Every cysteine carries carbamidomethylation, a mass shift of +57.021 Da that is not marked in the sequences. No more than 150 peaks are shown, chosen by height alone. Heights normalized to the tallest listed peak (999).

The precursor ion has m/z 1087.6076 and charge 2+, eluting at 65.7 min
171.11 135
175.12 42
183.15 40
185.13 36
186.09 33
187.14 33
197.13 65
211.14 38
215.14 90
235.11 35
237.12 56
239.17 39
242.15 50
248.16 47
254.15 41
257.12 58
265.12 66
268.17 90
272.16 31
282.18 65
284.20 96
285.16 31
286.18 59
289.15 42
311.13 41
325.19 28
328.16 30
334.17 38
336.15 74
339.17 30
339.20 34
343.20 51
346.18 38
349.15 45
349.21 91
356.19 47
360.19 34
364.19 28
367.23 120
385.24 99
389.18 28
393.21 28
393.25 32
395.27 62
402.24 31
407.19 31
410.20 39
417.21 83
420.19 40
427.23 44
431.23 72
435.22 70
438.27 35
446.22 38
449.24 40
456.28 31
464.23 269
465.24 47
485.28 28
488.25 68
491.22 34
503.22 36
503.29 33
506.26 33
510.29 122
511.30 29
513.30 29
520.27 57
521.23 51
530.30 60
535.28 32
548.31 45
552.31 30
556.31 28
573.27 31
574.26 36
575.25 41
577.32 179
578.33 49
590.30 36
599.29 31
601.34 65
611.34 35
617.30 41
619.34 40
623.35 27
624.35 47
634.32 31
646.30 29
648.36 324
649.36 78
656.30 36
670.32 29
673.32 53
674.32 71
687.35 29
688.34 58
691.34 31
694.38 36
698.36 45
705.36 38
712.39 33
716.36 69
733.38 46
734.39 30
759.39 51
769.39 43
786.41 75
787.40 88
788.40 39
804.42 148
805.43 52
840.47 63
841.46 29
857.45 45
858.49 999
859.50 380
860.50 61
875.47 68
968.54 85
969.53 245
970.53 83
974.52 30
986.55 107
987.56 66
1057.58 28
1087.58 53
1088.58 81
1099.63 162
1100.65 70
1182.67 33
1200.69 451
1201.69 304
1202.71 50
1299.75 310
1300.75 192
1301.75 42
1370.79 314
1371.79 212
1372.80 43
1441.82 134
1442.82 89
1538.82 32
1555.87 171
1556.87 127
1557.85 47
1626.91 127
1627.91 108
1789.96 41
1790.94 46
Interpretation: VALTYANAAVTLQPIAIDTTK (prob. 0.99)
Error: +0.6 ppm; Cleavages seen: 17 of 20; Taxon: Phaeodactylum tricornutum; Order taken from the database: V1-A2, P14-I15, T20-K21
Annotated peaks:
y(8) 858.49
y(11) 1200.69
y(8) 13C 859.50
y(6) 648.36
y(13) 1370.79
y(12) 1299.75
y(11) 13C 1201.69
y(4) 464.23
y(9)-NH3 969.53
y(13) 13C 1371.79
y(12) 13C 1300.75
y(5) 577.32
y(15) 1555.87
y(10) 1099.63
b(8) 804.42
b(2) 171.11
y(14) 1441.82
y(16) 1626.91
y(15) 13C 1556.87
int. PIAID 510.29
b(4)-H2O 367.23
y(16) 13C 1627.91
y(9) 986.55
b(4) 385.24
b(3) 284.20
y(3) 349.21
int. LT 215.14
int. ALT-H2O 268.17
y(14) 13C 1442.82
b(8)-NH3 787.40
y(9)-H2O 968.54
y(9)-NH3 13C 970.53
y(6) 13C 649.36
b(8)-H2O 786.41
int. TYA 336.15
b(7)-NH3 716.36
b(9) 875.47
y(9) 13C 987.56
int. TY 265.12
b(6)-H2O 601.34
int. LT-H2O 197.13
int. PIA 282.18
y(8)-H2O 840.47
int. PIAI 395.27
y(8) 13C2 860.50
b(5)-H2O 530.30
int. ALT 286.18
int. ANA 257.12
int. TY-CO 237.12
b(8) 13C 805.43
int. TLQ 343.20
int. LQ 242.15
y(5) 13C 578.33
y(4) 13C 465.24
y(2) 248.16
int. NAAV 356.19
b(7) 733.38
b(9)-H2O 857.45
b(5) 548.31
int. YAN 349.15
y(12) 13C2 1301.75
int. AVT-H2O 254.15
y(17) 1789.96
int. YANA 420.19
int. ALTY 449.24
int. PI-CO 183.15
b(6) 619.34
int. PI 211.14
int. AL 185.13
int. YA 235.11
int. PIAIDT 611.34
int. LQP 339.20
int. AN 186.09
y(11)-H2O 1182.67
int. LT-CO 187.14
int. AVT 272.16
int. ANAA 328.16
b(7) 13C 734.39
y(8)-NH3 841.46
int. PIAID 13C 511.30
int. TLQ-H2O 325.19

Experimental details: The sample was prepared from Phaeodactylum tricornutum. Recorded for this sample: material: cells. Digest: trypsin. Measured on Q Exactive Plus.